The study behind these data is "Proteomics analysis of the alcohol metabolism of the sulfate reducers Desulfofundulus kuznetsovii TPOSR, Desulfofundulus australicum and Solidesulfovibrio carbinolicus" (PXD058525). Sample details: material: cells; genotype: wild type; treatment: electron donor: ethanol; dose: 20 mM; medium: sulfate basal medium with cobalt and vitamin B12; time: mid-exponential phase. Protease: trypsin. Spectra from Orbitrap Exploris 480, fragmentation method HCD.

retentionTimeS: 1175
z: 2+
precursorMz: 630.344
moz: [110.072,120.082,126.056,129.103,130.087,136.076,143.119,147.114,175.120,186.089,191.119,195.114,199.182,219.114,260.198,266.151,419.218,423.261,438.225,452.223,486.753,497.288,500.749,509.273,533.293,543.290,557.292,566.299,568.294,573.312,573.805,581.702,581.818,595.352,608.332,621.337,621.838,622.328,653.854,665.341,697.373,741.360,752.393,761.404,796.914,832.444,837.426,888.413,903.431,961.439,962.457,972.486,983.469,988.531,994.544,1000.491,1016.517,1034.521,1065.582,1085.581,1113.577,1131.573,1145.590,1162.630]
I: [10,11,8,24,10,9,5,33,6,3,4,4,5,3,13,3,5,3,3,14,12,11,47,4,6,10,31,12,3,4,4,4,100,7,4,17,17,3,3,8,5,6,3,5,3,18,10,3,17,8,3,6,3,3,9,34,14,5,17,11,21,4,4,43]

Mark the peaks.
129.103 (y1-H2O) | 130.087 (y1-NH3) | 136.076 (Imm-Y) | 147.114 (y1) | 195.114 (b2) | 260.198 (y2) | 266.151 (b3) | 419.218 (b9^2+) | 423.261 (y3) | 500.749 (b10^2+) | 533.293 (y10^2+) | 557.292 (b11^2+) | 573.312 (y11-NH3^2+) | 581.818 (y11^2+) | 595.352 (y5) | 621.337 (precursor-H2O^2+) | 621.838 (precursor-NH3^2+) | 665.341 (b7) | 837.426 (b9) | 983.469 (b10-NH3) | 994.544 (y9) | 1000.491 (b10) | 1065.582 (y10) | 1085.581 (a11) | 1113.577 (b11) | 1162.630 (y11)

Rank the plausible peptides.
PPAAGRDTAYIK (prob. 0.99)

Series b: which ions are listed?
b2, b3, b7, b9, b10 and b11.

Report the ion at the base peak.
It is y11^2+ at m/z 581.818: the last 11 residues (PAAGRDTAYIK), charge 2+.